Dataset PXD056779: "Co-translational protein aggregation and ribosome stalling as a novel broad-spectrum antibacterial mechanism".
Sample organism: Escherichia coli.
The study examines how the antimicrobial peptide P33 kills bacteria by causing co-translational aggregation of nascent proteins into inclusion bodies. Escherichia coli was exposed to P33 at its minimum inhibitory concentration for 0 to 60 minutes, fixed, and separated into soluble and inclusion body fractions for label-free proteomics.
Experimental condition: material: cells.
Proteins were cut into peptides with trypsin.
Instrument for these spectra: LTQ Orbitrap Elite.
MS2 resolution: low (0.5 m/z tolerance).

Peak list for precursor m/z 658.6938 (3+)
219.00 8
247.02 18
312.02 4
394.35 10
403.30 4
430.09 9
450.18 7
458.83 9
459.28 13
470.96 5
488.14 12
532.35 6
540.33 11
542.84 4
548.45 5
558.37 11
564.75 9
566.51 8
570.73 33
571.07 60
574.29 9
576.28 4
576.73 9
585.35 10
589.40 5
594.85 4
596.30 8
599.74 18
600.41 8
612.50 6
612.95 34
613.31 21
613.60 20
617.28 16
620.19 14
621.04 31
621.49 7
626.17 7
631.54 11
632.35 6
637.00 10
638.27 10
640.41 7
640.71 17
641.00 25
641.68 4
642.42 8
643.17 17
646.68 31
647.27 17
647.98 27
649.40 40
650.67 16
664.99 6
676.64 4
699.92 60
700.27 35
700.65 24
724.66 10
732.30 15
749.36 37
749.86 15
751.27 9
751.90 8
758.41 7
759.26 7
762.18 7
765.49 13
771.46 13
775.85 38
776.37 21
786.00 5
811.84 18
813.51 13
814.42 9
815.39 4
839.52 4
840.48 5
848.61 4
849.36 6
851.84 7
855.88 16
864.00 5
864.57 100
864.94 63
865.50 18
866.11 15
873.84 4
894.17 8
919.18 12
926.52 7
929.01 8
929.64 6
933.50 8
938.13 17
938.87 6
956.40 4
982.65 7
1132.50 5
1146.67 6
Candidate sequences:
* VFTEVTVGGPLSNNKGINK [0.99]
Modifications: none; Chemical formula: C87H144N24O28; Monoisotopic mass: 1973.0582 Da; Precursor mass error: +0.7 ppm; Explained intensity: 26%; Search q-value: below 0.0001; Source protein: Pyruvate kinase II (pykA, P21599); Residues: 146-164; Neutral mass: 1973.060 Da; Order not fixed by the main ion series: T3-E4, P10-K19
Matched peaks:
542.84,y10++
599.74,y12++
649.40,y13++
699.92,y14++
749.36,y15++
864.57,y17++
938.13,y18++
247.02,b2
576.28,b5
776.37,b7
459.28,b4-H2O
558.37,b5-H2O
758.41,b7-H2O
585.35,b12-H2O++
642.42,b13-H2O++
394.35,y7++ or y12-H2O+++